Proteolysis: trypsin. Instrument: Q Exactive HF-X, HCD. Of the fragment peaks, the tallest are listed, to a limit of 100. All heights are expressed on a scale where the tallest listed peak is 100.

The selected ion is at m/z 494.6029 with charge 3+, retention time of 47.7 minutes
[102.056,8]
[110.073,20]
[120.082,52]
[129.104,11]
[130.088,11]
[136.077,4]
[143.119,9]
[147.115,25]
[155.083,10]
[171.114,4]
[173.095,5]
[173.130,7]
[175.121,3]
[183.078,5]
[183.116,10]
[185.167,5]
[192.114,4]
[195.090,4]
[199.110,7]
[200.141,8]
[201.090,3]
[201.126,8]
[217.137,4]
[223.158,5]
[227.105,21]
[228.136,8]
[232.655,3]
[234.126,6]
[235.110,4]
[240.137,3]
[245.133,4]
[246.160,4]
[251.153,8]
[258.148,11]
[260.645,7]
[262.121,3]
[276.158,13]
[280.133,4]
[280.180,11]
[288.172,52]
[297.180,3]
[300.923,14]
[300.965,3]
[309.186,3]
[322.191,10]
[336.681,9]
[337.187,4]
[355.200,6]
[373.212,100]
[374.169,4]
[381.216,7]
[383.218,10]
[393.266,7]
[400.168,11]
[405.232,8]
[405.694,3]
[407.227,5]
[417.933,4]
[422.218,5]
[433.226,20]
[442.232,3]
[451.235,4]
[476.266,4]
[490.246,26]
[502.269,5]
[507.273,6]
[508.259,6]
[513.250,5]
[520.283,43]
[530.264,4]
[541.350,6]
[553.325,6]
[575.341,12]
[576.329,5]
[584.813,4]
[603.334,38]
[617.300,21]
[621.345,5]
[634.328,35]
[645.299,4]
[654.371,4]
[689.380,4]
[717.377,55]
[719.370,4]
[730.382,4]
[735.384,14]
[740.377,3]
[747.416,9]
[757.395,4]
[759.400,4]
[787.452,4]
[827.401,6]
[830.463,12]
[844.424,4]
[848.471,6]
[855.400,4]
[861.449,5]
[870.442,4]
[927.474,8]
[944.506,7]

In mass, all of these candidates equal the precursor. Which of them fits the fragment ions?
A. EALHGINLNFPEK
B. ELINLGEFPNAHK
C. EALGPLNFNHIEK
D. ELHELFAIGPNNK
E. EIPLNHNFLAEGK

EALHGINLNFPEK, labeled A.

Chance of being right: 0.99
Annotated peaks:
- a1, 102.06
- imm. H, 110.07
- imm. F, 120.08
- y1-H2O, 129.10
- y1-NH3, 130.09
- GI-CO internal, 143.12
- y1, 147.12
- GI internal, 171.11
- a2, 173.10
- b2-H2O, 183.08
- HG internal, 195.09
- PE-CO internal, 199.11
- IN-CO internal, 200.14
- b2, 201.09
- FP-CO internal, 217.14
- LH-CO internal, 223.16
- PE internal, 227.11
- IN internal, 228.14
- NF-CO internal, 234.13
- FP internal, 245.13
- LH internal, 251.15
- y2-H2O, 258.15
- y4++, 260.65
- NF internal, 262.12
- y2, 276.16
- ALH internal, 322.19
- y3-H2O, 355.20
- y3, 373.21
- HGIN internal, 422.22
- b4-H2O, 433.23
- b4, 451.24
- b5-H2O, 490.25
- y4-H2O, 502.27
- y9-H2O++, 507.27
- b5, 508.26
- y4, 520.28
- y10++, 584.81
- b6-H2O, 603.33
- y5-NH3, 617.30
- b6, 621.35
- y5, 634.33
- b7-H2O, 717.38
- y6-NH3, 730.38
- b7, 735.38
- y6, 747.42
- b8-H2O, 830.46
- y7-NH3, 844.42
- b8, 848.47
- y7, 861.45
- b9-H2O, 944.51